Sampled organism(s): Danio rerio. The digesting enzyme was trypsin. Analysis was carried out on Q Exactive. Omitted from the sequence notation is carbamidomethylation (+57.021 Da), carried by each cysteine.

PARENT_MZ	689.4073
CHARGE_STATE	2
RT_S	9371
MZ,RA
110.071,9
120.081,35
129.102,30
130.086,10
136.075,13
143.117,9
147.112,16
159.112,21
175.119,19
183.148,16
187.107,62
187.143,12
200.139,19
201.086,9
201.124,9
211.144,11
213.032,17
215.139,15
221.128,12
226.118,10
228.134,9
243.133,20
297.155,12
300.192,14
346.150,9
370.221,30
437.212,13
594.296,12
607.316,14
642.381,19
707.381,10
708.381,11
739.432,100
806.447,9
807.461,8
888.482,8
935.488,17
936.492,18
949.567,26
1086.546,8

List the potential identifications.
SVIEPLPPPLSTK (90%)

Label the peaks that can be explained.
129.102 y_1-18, 130.086 y_1-17, 147.112 y_1, 159.112 a_2, 183.148 PL-28 internal, 187.107 b_2, 201.124 LS internal, 211.144 PL internal, 215.139 IE-28 internal, 243.133 IE internal, 300.192 b_3, 370.221 y_7(2+), 642.381 y_6, 739.432 y_7, 949.567 y_9